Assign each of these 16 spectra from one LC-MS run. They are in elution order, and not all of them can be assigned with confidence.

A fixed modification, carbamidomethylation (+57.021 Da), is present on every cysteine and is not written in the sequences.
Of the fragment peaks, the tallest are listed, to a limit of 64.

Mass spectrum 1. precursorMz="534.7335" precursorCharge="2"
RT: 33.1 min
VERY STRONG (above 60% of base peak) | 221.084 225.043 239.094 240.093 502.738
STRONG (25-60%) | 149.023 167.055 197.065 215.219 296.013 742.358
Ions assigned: {"240.093": "b3", "502.738": "parent-CH4SO++"}
Peptide matches:
1. [Gln->pyro-Glu]-QGAM[Oxidation]GMVYGR | 30%
2. [Gln->pyro-Glu]-QGAMGM[Oxidation]VYGR | 30%

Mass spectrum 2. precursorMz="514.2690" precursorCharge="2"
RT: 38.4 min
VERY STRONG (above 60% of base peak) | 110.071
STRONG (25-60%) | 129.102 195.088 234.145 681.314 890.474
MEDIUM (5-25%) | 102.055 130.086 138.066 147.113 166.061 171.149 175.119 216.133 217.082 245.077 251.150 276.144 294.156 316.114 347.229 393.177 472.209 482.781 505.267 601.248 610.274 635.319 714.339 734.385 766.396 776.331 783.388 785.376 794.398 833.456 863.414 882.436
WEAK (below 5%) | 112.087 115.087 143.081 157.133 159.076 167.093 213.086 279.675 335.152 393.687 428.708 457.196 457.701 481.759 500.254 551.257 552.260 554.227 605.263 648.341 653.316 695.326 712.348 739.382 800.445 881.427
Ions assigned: {"147.113": "y1", "234.145": "y2", "347.229": "y3", "635.319": "y6", "734.385": "y7", "833.456": "y8", "890.474": "y9", "195.088": "b2", "294.156": "b3", "610.274": "b6", "681.314": "b7", "794.398": "b8", "881.427": "b9", "129.102": "y1-H2O", "130.086": "y1-NH3", "216.133": "y2-H2O", "276.144": "b3-H2O", "863.414": "b9-H2O", "167.093": "a2", "653.316": "a7", "505.267": "parent-H2O++", "110.071": "imm H"}
Peptide matches:
1. HGVVCGALSK | 99%
Mods: only the fixed ones; Explained intensity: 63%; Stretches of unproven order: C5-G6

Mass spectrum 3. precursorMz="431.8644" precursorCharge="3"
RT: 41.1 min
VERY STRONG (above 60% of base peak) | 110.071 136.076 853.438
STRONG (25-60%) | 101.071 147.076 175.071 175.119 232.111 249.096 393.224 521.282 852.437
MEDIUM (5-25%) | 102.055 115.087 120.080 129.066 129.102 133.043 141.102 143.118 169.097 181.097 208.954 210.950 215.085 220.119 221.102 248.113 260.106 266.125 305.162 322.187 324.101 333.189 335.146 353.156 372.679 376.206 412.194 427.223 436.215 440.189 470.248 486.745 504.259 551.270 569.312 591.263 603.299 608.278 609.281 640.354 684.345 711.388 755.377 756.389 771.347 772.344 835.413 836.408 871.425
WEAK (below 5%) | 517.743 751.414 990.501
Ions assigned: {"175.119": "y1", "333.189": "y3", "470.248": "y4", "569.312": "y5", "640.354": "y6", "711.388": "y7", "871.425": "y8", "436.215": "y8++", "517.743": "y9++", "260.106": "b2", "133.043": "a1", "232.111": "a2", "110.071": "imm H", "136.076": "imm Y"}
Peptide matches:
1. CVYCAAVHASR | 99%
Mods: only the fixed ones; Explained intensity: 29%; Stretches of unproven order: C1-V2, A9-S10

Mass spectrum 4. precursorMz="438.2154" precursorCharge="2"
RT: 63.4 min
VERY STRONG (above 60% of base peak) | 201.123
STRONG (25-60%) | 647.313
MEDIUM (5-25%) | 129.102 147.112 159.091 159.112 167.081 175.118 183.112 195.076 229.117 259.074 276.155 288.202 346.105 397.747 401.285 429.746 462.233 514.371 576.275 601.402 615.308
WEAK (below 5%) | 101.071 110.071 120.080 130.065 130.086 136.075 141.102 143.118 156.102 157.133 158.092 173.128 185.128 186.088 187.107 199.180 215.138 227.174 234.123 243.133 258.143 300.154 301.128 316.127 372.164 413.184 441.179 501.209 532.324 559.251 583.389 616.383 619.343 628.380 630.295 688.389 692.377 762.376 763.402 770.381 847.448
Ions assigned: {"147.112": "y1", "276.155": "y2", "462.233": "y3", "576.275": "y4", "647.313": "y5", "229.117": "b2", "300.154": "b3", "129.102": "y1-H2O", "130.086": "y1-NH3", "258.143": "y2-H2O", "559.251": "y4-NH3", "201.123": "a2", "157.133": "internal LA-CO", "158.092": "internal AN-CO", "185.128": "internal LA", "186.088": "internal AN", "301.128": "internal NW", "316.127": "internal WE", "372.164": "internal ANW", "501.209": "internal ANWE", "159.091": "imm W"}
Peptide matches:
1. DLANWEK | 99%
Mods: none; Explained intensity: 55%; Stretches of unproven order: D1-L2

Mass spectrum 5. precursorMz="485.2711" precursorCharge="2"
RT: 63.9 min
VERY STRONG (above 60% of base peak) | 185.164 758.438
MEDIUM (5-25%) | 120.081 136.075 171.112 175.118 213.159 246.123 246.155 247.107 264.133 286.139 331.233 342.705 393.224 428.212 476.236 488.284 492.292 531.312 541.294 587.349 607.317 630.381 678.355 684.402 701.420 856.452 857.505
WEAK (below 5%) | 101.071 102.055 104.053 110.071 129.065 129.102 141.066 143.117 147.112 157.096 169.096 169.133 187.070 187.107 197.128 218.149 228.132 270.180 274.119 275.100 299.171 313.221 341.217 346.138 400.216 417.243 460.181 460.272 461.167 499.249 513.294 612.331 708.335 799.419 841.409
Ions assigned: {"175.118": "y1", "417.243": "y3", "488.284": "y4", "587.349": "y5", "684.402": "y6", "342.705": "y6++", "799.419": "y7", "400.216": "y7++", "856.452": "y8", "171.112": "b2", "286.139": "b3", "143.117": "a2", "102.055": "imm E"}
Peptide matches:
1. LGDPVALER | 99%
Mods: none; Explained intensity: 16%; Stretches of unproven order: L7-E8
Apparently also in the isolation window: IVGAVAEIAK, 2+, precursor 485.80. Ions: y1 147.112, b2 213.159, y2 218.149, b3 270.180, y3 331.233, b4 341.217, y4 460.272, y5 531.312, y6 630.381, y7 701.420, y8 758.438, y9 857.505

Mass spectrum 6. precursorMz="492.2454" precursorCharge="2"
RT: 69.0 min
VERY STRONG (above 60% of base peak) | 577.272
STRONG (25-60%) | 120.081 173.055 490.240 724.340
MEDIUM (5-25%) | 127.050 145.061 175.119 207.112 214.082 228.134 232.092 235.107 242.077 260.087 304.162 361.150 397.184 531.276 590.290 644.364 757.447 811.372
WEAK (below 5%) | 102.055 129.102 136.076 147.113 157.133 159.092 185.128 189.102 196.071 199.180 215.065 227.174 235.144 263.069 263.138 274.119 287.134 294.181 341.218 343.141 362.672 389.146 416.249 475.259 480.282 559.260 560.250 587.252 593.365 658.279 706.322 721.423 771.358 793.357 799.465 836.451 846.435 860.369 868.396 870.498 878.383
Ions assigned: {"147.113": "y1", "294.181": "y2", "480.282": "y4", "593.365": "y5", "721.423": "y7", "836.451": "y8", "263.069": "b2", "129.102": "y1-H2O", "120.081": "imm F"}
Peptide matches:
1. M[Oxidation]DGAISVFK | 90%
Mods: oxidation on M1; Explained intensity: 13%; Stretches of unproven order: G3-A4, S6-V7
Apparently also in the isolation window: DGSFSWER, 2+, precursor 492.21. Ions: b2 173.055, y1 175.119, b3 260.087, y2 304.162, y3 490.240, y4 577.272, y5 724.340, y6 811.372, y7 868.396

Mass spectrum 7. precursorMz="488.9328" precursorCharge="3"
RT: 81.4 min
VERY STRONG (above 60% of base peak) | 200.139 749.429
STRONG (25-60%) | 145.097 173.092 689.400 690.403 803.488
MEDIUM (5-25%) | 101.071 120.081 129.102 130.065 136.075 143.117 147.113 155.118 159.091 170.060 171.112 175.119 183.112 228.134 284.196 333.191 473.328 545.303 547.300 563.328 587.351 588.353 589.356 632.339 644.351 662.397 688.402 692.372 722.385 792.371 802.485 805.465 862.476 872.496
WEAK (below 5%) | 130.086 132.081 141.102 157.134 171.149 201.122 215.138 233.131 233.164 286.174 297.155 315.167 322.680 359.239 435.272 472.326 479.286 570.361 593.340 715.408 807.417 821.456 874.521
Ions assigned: {"175.119": "y1", "547.300": "y4", "644.351": "y5", "322.680": "y5++", "807.417": "y6", "171.149": "a2", "101.071": "imm Q", "120.081": "imm F", "136.075": "imm Y"}
Peptide matches:
1. VVATSTVYPFQPR | 90%
Mods: none; Explained intensity: 10%; Stretches of unproven order: V1-V7, F10-P12

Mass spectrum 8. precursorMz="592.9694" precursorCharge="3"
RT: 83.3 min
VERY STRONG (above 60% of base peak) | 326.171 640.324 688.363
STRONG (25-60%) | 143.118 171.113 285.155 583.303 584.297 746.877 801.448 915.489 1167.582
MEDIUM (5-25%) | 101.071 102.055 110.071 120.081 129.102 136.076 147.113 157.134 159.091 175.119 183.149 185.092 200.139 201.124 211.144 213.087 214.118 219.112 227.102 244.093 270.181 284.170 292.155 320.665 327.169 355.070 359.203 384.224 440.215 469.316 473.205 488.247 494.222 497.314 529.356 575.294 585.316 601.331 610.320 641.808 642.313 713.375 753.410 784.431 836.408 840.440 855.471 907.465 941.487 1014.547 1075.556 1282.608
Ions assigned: {"147.113": "y1", "284.170": "y2", "583.303": "y5", "292.155": "y5++", "640.324": "y6", "320.665": "y6++", "753.410": "y7", "840.440": "y8", "941.487": "y9", "1167.582": "y11", "584.297": "y11++", "1282.608": "y12", "641.808": "y12++", "746.877": "y14++", "171.113": "b2", "285.155": "b3", "610.320": "b6", "836.408": "b8", "129.102": "y1-H2O", "575.294": "y11-H2O++", "143.118": "a2", "183.149": "internal PL-CO", "185.092": "internal DP-CO", "201.124": "internal SL", "211.144": "internal PL", "213.087": "internal DP", "227.102": "internal PE", "326.171": "internal PLD", "440.215": "internal NPLD", "102.055": "imm E", "110.071": "imm H", "642.313": "y12++ M+1"}
Peptide matches:
1. LGNPLDPETSLGPMAHK | 99%
Mods: none; Explained intensity: 58%; Stretches of unproven order: L1-G2, P4-L5, P7-E8, P13-A15
Apparently also in the isolation window: GIVNISIEPSR, 2+, precursor 592.84. Ions: y1 175.119, b3 270.181, y3 359.203, b4 384.224, y4 488.247, y5 601.331, y6 688.363, y7 801.448, y8 915.489

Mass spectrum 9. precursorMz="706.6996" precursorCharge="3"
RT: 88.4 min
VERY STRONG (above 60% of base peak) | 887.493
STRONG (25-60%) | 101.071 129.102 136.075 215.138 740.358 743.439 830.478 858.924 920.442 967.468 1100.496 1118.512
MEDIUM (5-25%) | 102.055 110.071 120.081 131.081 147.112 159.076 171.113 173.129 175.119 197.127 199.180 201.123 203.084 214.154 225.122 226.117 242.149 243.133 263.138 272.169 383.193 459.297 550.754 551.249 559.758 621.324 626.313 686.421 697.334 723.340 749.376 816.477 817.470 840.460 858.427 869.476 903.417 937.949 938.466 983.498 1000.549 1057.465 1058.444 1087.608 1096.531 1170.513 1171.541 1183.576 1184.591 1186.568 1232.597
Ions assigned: {"147.112": "y1", "459.297": "y4", "686.421": "y7", "743.439": "y8", "830.478": "y9", "887.493": "y10", "1087.608": "y12", "626.313": "b6", "740.358": "b7", "903.417": "b8", "1118.512": "b10", "559.758": "b10++", "129.102": "y1-H2O", "869.476": "y10-H2O", "723.340": "b7-NH3", "1100.496": "b10-H2O", "550.754": "b10-H2O++", "551.249": "b10-NH3++", "242.149": "internal GIA", "101.071": "imm Q", "136.075": "imm Y"}
Peptide matches:
1. [Gln->pyro-Glu]-QTGDKLNYQSIGSGGGIAQIK | 99%
Mods: cyclisation to pyroglutamate on the N-terminus; Explained intensity: 44%; Stretches of unproven order: Q1-L6, G15-I17, A18-I20

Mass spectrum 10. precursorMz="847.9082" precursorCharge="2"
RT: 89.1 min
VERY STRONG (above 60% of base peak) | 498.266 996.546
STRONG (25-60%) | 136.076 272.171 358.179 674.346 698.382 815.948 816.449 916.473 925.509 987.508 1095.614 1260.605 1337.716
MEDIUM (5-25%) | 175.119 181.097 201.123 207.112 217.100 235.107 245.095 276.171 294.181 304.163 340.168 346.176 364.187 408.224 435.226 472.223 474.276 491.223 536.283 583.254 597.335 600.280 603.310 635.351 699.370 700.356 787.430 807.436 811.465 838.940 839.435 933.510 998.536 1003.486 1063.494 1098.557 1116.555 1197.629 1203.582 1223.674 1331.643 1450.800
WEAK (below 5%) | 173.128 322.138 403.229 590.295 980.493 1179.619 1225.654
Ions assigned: {"175.119": "y1", "304.163": "y2", "403.229": "y3", "603.310": "y5", "674.346": "y6", "787.430": "y7", "916.473": "y8", "987.508": "y9", "1116.555": "y10", "1203.582": "y11", "1260.605": "y12", "1331.643": "y13", "201.123": "b2", "364.187": "b3", "435.226": "b4", "346.176": "b3-H2O", "173.128": "a2", "322.138": "internal SYA", "136.076": "imm Y"}
Peptide matches:
1. LSYAGSEAEIAEAVER | 90%
Mods: none; Explained intensity: 31%; Stretches of unproven order: L1-S2, E12-A13
Apparently also in the isolation window: M[Oxidation]PLNQVANITVPEPR, 2+, precursor 847.95. Ions: b2 245.095, y2 272.171, b3 358.179, b4 472.223, y4 498.266, y5 597.335, b5 600.280, y6 698.382, y7 811.465, y8 925.509, y9 996.546, y10 1095.614, b10 1098.557, b11 1197.629, y11 1223.674, y12 1337.716, y13 1450.800

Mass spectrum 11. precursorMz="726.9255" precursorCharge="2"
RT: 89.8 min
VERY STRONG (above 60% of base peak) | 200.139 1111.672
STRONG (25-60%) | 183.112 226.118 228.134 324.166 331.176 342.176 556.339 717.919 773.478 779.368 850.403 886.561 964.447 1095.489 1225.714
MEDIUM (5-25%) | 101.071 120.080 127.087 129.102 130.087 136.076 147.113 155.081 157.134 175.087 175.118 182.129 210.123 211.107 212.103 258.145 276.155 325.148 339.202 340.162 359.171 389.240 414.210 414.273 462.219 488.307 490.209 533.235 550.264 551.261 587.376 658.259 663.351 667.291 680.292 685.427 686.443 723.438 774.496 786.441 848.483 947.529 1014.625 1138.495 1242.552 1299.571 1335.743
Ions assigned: {"147.113": "y1", "276.155": "y2", "389.240": "y3", "488.307": "y4", "587.376": "y5", "686.443": "y6", "773.478": "y7", "886.561": "y8", "1014.625": "y9", "1111.672": "y10", "556.339": "y10++", "1225.714": "y11", "228.134": "b2", "342.176": "b3", "129.102": "y1-H2O", "130.087": "y1-NH3", "258.145": "y2-H2O", "210.123": "b2-H2O", "211.107": "b2-NH3", "324.166": "b3-H2O", "325.148": "b3-NH3", "550.264": "b5-NH3", "663.351": "b6-NH3", "947.529": "b9-H2O", "101.071": "a1", "200.139": "a2", "717.919": "parent-H2O++", "226.118": "internal PQ", "339.202": "internal PQL", "340.162": "internal NPQ"}
Peptide matches:
1. QVNPQLSVVVLEK | 99%
Mods: none; Explained intensity: 60%; Stretches of unproven order: Q1-V2
Apparently also in the isolation window: GPGFMNAVEFNDR, 2+, precursor 727.33. Ions: b2 155.081, y1 175.118, b3 212.103, b4 359.171, b5 490.209, y6 779.368, y7 850.403, y8 964.447, y9 1095.489, y10 1242.552, y11 1299.571

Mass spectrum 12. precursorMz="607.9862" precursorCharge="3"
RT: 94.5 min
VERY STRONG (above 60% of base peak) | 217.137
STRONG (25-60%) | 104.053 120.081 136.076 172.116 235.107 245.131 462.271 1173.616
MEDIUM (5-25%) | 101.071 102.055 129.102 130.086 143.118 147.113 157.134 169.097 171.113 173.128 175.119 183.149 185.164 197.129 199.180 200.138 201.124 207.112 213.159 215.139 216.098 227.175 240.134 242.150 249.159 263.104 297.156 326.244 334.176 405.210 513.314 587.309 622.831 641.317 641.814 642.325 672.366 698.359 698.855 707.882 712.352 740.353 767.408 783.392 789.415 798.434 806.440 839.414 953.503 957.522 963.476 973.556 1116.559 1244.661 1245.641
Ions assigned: {"147.113": "y1", "462.271": "y4", "963.476": "y8", "1173.616": "y10", "587.309": "y10++", "1244.661": "y11", "622.831": "y11++", "672.366": "y12++", "707.882": "y13++", "789.415": "y14++", "245.131": "b2", "1245.641": "b11", "129.102": "y1-H2O", "130.086": "y1-NH3", "200.138": "y2-H2O", "201.124": "y2-NH3", "217.137": "a2", "143.118": "internal AV-CO", "169.097": "internal AP", "171.113": "internal AV", "207.112": "internal YA-CO", "235.107": "internal YA", "242.150": "internal AVA", "334.176": "internal YAV", "405.210": "internal YAVA", "712.352": "internal PIEKED", "102.055": "imm E", "104.053": "imm M", "120.081": "imm F", "136.076": "imm Y"}
Peptide matches:
1. MLYAVAPIEKEDPFAK | 99%
Mods: none; Explained intensity: 65%; Stretches of unproven order: M1-L2, P7-I8, E9-E11, P13-A15

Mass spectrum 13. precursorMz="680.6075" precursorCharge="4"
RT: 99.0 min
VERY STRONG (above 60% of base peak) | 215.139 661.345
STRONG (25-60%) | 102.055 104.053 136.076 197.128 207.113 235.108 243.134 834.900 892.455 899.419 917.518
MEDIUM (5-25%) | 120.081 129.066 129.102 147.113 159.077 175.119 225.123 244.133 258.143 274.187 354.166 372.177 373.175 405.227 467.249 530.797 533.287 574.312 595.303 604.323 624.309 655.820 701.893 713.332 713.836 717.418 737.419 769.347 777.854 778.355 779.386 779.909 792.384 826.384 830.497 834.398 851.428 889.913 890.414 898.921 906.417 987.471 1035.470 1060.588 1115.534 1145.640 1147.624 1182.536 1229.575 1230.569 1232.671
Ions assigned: {"147.113": "y1", "717.418": "y6", "830.497": "y7", "1145.640": "y10", "1232.671": "y11", "701.893": "y13++", "235.108": "b2", "129.102": "y1-H2O", "1229.575": "b12-NH3", "779.386": "b16-NH3++", "1115.534": "b22-NH3++", "207.113": "a2", "258.143": "internal GLS", "102.055": "imm E", "136.076": "imm Y", "1230.569": "b12-NH3 M+1"}
Peptide matches:
1. AYVDNGNKLAAEAGLSDLSLEDVVKK | 90%
Mods: none; Explained intensity: 24%; Stretches of unproven order: A1-Y2, V3-A13, G14-L15, D17-S19, E21-K25
Apparently also in the isolation window: EIELEDKFENMGAQMVR, 3+, precursor 680.32. Ions: y1 175.119, b2 243.134, y2 274.187, b3 372.177, y3 405.227, y4 533.287, y5 604.323, y6 661.345, y7 792.384, y9 1035.470, y10 1182.536

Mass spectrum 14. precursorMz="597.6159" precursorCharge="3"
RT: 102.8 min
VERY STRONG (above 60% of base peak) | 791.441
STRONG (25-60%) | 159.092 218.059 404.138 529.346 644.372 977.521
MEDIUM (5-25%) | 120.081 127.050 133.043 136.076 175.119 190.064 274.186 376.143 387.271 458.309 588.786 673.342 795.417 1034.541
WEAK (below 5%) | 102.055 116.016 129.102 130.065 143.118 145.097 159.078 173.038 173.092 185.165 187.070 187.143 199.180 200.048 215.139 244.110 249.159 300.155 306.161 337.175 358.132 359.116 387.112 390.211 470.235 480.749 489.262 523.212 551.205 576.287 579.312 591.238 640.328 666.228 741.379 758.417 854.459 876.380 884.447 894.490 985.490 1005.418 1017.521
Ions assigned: {"175.119": "y1", "390.211": "y3", "576.287": "y4", "673.342": "y5", "337.175": "y5++", "591.238": "b5", "876.380": "b8", "1005.418": "b9", "102.055": "imm E", "120.081": "imm F", "159.092": "imm W"}
Peptide matches:
1. QAFEDVEGEIPWNTR | 90%
Mods: none; Explained intensity: 15%; Stretches of unproven order: Q1-D5, V6-G8, N13-T14
Apparently also in the isolation window: CGWFDAALVR, 2+, precursor 597.79. Ions: b2 218.059, y2 274.186, y3 387.271, b3 404.138, y4 458.309, y5 529.346, b4 551.205, y6 644.372, y7 791.441, y8 977.521, y9 1034.541

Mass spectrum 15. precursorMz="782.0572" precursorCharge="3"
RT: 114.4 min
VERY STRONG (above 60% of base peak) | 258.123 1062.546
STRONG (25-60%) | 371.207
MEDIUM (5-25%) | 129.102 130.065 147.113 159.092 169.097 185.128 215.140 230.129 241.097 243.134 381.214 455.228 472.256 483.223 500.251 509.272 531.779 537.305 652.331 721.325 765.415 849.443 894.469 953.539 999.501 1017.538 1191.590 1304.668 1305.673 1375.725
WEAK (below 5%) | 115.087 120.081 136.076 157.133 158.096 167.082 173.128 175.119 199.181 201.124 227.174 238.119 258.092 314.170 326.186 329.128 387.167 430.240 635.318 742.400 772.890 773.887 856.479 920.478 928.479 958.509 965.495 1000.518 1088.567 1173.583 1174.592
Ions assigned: {"175.119": "y1", "635.318": "y5", "849.443": "y7", "920.478": "y8", "1017.538": "y9", "509.272": "y9++", "1088.567": "y10", "227.174": "b2", "742.400": "b7", "928.479": "b9", "999.501": "b10", "953.539": "y9-CH4SO", "1000.518": "y9-NH3", "199.181": "a2"}
Peptide matches:
1. LIEGSELADAPCAPATLEM[Oxidation]LAR | 90%
Mods: oxidation on M19; Explained intensity: 13%; Stretches of unproven order: E3-L7, A8-D9, P11-C12, T16-L17, E18-A21
Apparently also in the isolation window: WALEPAEIDGVSFK, 2+, precursor 781.40. Ions: y1 147.113, b2 258.123, b3 371.207, y3 381.214, b4 500.251, y5 537.305, y6 652.331, y7 765.415, y9 965.495, y10 1062.546, y11 1191.590, y12 1304.668

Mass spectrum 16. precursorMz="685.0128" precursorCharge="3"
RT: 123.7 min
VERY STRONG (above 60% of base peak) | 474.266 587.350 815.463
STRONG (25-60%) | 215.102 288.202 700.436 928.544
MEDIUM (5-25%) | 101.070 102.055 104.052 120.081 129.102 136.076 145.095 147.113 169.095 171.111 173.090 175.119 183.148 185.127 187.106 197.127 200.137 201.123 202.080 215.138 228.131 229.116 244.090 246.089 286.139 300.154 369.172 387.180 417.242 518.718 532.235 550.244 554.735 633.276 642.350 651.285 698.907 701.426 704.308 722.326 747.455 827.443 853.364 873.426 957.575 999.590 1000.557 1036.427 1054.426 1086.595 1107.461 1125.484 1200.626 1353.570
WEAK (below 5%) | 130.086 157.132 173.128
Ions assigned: {"175.119": "y1", "288.202": "y2", "417.242": "y3", "474.266": "y4", "587.350": "y5", "700.436": "y6", "815.463": "y7", "928.544": "y8", "999.590": "y9", "1086.595": "y10", "215.102": "b2", "286.139": "b3", "387.180": "b4", "550.244": "b5", "722.326": "b7", "853.364": "b8", "1125.484": "b11", "369.172": "b4-H2O", "532.235": "b5-H2O", "633.276": "b6-H2O", "1036.427": "b10-H2O", "1107.461": "b11-H2O", "187.106": "a2", "145.095": "internal AT-CO", "157.132": "internal AI-CO", "171.111": "internal IG", "173.090": "internal AT", "185.127": "internal AI", "201.123": "internal ID-CO", "202.080": "internal NS", "229.116": "internal ID", "246.089": "internal MN", "300.154": "internal AID", "102.055": "imm E", "104.052": "imm M", "136.076": "imm Y"}
Peptide matches:
1. VDATYTAMNSAIDLIGEIR | 99%
Mods: none; Explained intensity: 76%; Stretches of unproven order: V1-D2, T6-A7

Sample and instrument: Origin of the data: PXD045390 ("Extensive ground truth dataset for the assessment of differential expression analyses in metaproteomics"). enzyme=trypsin. Instrument and fragmentation method: Orbitrap Exploris 480, HCD.